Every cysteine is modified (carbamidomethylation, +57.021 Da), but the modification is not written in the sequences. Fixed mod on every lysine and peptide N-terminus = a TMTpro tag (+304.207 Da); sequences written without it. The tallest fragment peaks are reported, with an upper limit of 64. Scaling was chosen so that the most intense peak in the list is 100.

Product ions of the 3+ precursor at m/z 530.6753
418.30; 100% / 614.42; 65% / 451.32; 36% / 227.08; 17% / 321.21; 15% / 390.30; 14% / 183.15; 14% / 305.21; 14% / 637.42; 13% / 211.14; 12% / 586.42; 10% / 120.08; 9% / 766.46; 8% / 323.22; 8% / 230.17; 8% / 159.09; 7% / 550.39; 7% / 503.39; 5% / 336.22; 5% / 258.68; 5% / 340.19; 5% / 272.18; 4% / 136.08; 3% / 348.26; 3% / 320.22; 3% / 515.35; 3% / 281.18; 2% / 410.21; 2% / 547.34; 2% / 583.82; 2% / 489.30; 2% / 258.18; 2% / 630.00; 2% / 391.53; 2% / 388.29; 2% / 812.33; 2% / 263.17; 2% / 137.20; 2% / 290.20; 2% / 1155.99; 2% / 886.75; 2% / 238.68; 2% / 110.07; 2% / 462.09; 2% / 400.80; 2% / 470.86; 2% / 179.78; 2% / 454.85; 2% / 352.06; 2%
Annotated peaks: 451.32 [y1+], 550.39 [y2+], 637.42 [y3+], 766.46 [y4+], 418.30 [b1+], 515.35 [b2+], 614.42 [b3+], 390.30 [a1+], 586.42 [a3+], 183.15 [internal PL-CO], 211.14 [internal PL], 340.19 [internal PLE], 305.21 [whole tag]
Putative peptide: LPVPLESVK
P(correct): 99%
Modified residues: only the fixed ones | Theoretical neutral mass: 1589.0049 Da | Bonds covered: 7 of 8 | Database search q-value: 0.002 | Neutral mass: 1589.004 Da

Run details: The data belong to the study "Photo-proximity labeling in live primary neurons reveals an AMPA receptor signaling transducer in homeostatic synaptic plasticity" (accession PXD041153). The sample under study is from Rattus norvegicus. Sample details: material: primary neurons. For digestion, trypsin was used. Acquired on Orbitrap Exploris 480. Note that fragments of known charge are reported as if singly charged.